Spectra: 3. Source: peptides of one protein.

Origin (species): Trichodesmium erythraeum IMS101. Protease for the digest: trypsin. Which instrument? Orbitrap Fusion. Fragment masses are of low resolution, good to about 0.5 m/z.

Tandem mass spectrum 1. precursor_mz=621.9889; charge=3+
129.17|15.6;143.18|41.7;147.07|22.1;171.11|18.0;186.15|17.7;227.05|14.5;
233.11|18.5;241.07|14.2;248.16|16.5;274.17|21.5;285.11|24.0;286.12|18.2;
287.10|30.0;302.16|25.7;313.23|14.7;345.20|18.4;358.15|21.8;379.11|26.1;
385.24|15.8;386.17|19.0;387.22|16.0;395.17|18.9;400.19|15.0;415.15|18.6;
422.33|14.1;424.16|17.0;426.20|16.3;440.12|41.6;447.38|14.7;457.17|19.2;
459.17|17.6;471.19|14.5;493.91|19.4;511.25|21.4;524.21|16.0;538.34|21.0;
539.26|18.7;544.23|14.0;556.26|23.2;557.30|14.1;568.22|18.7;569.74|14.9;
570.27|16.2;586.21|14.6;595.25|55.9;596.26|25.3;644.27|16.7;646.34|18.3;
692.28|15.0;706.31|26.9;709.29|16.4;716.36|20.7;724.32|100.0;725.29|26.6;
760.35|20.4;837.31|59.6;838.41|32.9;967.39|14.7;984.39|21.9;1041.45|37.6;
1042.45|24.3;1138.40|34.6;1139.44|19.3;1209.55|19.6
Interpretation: GITANVVAPGFIETDMTK (prob. 0.99)
Ion assignments:
129.17|15.6 unassigned;143.18|41.7 a2;147.07|22.1 y1;171.11|18.0 b2;186.15|17.7 unassigned;227.05|14.5 unassigned;
233.11|18.5 unassigned;241.07|14.2 unassigned;248.16|16.5 y2;274.17|21.5 unassigned;285.11|24.0 unassigned;286.12|18.2 unassigned;
287.10|30.0 unassigned;302.16|25.7 unassigned;313.23|14.7 unassigned;345.20|18.4 unassigned;358.15|21.8 unassigned;379.11|26.1 y3;
385.24|15.8 unassigned;386.17|19.0 unassigned;387.22|16.0 unassigned;395.17|18.9 unassigned;400.19|15.0 unassigned;415.15|18.6 unassigned;
422.33|14.1 unassigned;424.16|17.0 unassigned;426.20|16.3 unassigned;440.12|41.6 b5-NH3;447.38|14.7 unassigned;457.17|19.2 b5;
459.17|17.6 unassigned;471.19|14.5 unassigned;493.91|19.4 unassigned;511.25|21.4 unassigned;524.21|16.0 unassigned;538.34|21.0 b6-H2O;
539.26|18.7 unassigned;544.23|14.0 unassigned;556.26|23.2 b6;557.30|14.1 unassigned;568.22|18.7 unassigned;569.74|14.9 unassigned;
570.27|16.2 y10 2+;586.21|14.6 unassigned;595.25|55.9 y5;596.26|25.3 y5 13C;644.27|16.7 unassigned;646.34|18.3 unassigned;
692.28|15.0 unassigned;706.31|26.9 unassigned;709.29|16.4 b8-NH3;716.36|20.7 unassigned;724.32|100.0 y6;725.29|26.6 y6 13C;
760.35|20.4 unassigned;837.31|59.6 y7;838.41|32.9 y7 13C;967.39|14.7 y8-NH3;984.39|21.9 y8;1041.45|37.6 y9;
1042.45|24.3 y9 13C;1138.40|34.6 y10;1139.44|19.3 y10 13C;1209.55|19.6 y11

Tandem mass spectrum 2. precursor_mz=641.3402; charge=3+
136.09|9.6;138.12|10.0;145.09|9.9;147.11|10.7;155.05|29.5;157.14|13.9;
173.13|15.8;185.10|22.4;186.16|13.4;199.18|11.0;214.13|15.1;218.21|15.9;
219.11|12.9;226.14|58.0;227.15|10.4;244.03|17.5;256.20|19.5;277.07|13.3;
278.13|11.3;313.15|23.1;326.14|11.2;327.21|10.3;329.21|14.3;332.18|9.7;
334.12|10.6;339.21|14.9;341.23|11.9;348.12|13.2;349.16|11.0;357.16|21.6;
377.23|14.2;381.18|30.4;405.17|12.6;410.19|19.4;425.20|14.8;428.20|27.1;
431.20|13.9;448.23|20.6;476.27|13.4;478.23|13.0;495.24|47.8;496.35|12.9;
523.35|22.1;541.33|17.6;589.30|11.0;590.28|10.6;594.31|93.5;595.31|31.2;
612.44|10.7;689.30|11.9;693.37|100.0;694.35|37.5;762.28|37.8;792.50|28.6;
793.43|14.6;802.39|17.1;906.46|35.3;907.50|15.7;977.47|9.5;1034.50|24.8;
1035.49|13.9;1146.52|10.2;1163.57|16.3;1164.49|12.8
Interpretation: ATALALAM(ox)EGANVVVNYAK (prob. 0.99)
Ion assignments:
136.09|9.6 imm. Y;138.12|10.0 unassigned;145.09|9.9 a2;147.11|10.7 y1;155.05|29.5 b2-H2O;157.14|13.9 unassigned;
173.13|15.8 b2;185.10|22.4 unassigned;186.16|13.4 unassigned;199.18|11.0 unassigned;214.13|15.1 unassigned;218.21|15.9 y2;
219.11|12.9 unassigned;226.14|58.0 b3-H2O;227.15|10.4 unassigned;244.03|17.5 b3;256.20|19.5 unassigned;277.07|13.3 unassigned;
278.13|11.3 unassigned;313.15|23.1 unassigned;326.14|11.2 unassigned;327.21|10.3 unassigned;329.21|14.3 a4;332.18|9.7 unassigned;
334.12|10.6 unassigned;339.21|14.9 b4-H2O;341.23|11.9 unassigned;348.12|13.2 unassigned;349.16|11.0 unassigned;357.16|21.6 b4;
377.23|14.2 unassigned;381.18|30.4 y3;405.17|12.6 unassigned;410.19|19.4 b5-H2O;425.20|14.8 unassigned;428.20|27.1 b5;
431.20|13.9 unassigned;448.23|20.6 unassigned;476.27|13.4 unassigned;478.23|13.0 y4-NH3;495.24|47.8 y4;496.35|12.9 y4 13C;
523.35|22.1 unassigned;541.33|17.6 b6;589.30|11.0 unassigned;590.28|10.6 unassigned;594.31|93.5 y5;595.31|31.2 y5 13C;
612.44|10.7 b7;689.30|11.9 unassigned;693.37|100.0 y6;694.35|37.5 y6 13C;762.28|37.8 b16-H2O 2+;792.50|28.6 y7;
793.43|14.6 y7 13C;802.39|17.1 unassigned;906.46|35.3 y8;907.50|15.7 y8 13C;977.47|9.5 y9;1034.50|24.8 y10;
1035.49|13.9 y10 13C;1146.52|10.2 y11-NH3;1163.57|16.3 y11;1164.49|12.8 y11 13C

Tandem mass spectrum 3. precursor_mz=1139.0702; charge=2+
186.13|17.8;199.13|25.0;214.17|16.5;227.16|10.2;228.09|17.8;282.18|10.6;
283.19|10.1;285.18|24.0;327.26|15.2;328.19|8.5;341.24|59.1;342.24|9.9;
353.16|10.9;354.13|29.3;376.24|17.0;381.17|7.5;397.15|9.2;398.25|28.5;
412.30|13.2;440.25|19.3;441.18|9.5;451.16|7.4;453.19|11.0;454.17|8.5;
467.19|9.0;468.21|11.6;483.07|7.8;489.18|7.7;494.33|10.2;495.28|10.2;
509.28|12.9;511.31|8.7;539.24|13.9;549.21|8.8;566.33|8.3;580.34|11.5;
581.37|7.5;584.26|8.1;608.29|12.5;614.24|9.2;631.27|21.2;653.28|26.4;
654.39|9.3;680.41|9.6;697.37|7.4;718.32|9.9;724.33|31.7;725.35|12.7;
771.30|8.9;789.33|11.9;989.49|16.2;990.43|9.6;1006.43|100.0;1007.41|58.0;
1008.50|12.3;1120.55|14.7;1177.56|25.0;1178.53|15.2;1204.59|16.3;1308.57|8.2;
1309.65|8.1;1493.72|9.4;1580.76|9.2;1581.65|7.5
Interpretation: IINVASVSGQMGNPGQANYSAAK (prob. 0.99)
Ion assignments:
186.13|17.8 unassigned;199.13|25.0 a2;214.17|16.5 unassigned;227.16|10.2 b2;228.09|17.8 unassigned;282.18|10.6 unassigned;
283.19|10.1 unassigned;285.18|24.0 unassigned;327.26|15.2 unassigned;328.19|8.5 unassigned;341.24|59.1 b3;342.24|9.9 unassigned;
353.16|10.9 unassigned;354.13|29.3 unassigned;376.24|17.0 y4;381.17|7.5 unassigned;397.15|9.2 unassigned;398.25|28.5 unassigned;
412.30|13.2 a4;440.25|19.3 b4;441.18|9.5 unassigned;451.16|7.4 unassigned;453.19|11.0 unassigned;454.17|8.5 unassigned;
467.19|9.0 unassigned;468.21|11.6 unassigned;483.07|7.8 unassigned;489.18|7.7 unassigned;494.33|10.2 b5-NH3;495.28|10.2 unassigned;
509.28|12.9 unassigned;511.31|8.7 b5;539.24|13.9 y5;549.21|8.8 unassigned;566.33|8.3 unassigned;580.34|11.5 b6-H2O;
581.37|7.5 unassigned;584.26|8.1 unassigned;608.29|12.5 unassigned;614.24|9.2 unassigned;631.27|21.2 unassigned;653.28|26.4 y6;
654.39|9.3 y6 13C;680.41|9.6 b7-NH3;697.37|7.4 b7;718.32|9.9 unassigned;724.33|31.7 y7;725.35|12.7 y7 13C;
771.30|8.9 unassigned;789.33|11.9 unassigned;989.49|16.2 y10-NH3;990.43|9.6 y10-NH3 13C;1006.43|100.0 y10;1007.41|58.0 y10 13C;
1008.50|12.3 unassigned;1120.55|14.7 y11;1177.56|25.0 y12;1178.53|15.2 y12 13C;1204.59|16.3 unassigned;1308.57|8.2 y13;
1309.65|8.1 y13 13C;1493.72|9.4 y15;1580.76|9.2 y16;1581.65|7.5 y16 13C

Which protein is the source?
3-oxoacyl-[acyl-carrier-protein] reductase (Tery_3438, Q10YZ3).

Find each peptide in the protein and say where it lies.
ATALALAMEGANVVVNYAK (28-46), IINVASVSGQMGNPGQANYSAAK (145-167), GITANVVAPGFIETDMTK (185-202).

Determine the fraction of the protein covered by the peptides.
covered=60; length=252 residues; coverage=24%